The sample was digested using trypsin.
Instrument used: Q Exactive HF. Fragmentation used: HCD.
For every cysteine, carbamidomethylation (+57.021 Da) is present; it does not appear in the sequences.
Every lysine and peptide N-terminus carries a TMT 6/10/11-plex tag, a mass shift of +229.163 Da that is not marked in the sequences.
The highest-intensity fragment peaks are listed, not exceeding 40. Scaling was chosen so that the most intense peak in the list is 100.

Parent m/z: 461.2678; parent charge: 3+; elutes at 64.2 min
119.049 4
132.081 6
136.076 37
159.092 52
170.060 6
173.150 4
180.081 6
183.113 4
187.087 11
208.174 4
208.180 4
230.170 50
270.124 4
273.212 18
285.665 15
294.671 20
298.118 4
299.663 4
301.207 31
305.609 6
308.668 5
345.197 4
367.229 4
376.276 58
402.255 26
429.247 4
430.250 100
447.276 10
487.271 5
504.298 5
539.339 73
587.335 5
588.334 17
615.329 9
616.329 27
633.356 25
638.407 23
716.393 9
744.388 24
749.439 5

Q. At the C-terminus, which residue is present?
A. Lysine, K.

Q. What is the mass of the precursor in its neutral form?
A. 1380.782 Da [(m/z − 1.00728) × 3].

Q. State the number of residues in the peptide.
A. Residues: 7.

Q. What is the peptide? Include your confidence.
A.
  AEWQVYK, 99%

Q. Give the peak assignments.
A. [(136.076, "imm. Y"), (159.092, "imm. W"), (230.170, "whole tag"), (273.212, "a(1)"), (301.207, "b(1)"), (376.276, "y(1)"), (402.255, "a(2)"), (430.250, "b(2)"), (539.339, "y(2)"), (588.334, "a(3)"), (616.329, "b(3)"), (638.407, "y(3)"), (716.393, "a(4)"), (744.388, "b(4)"), (749.439, "y(4)-NH3")]

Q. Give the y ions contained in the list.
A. y1, y2 and y3.

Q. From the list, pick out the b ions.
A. b1, b2, b3 and b4.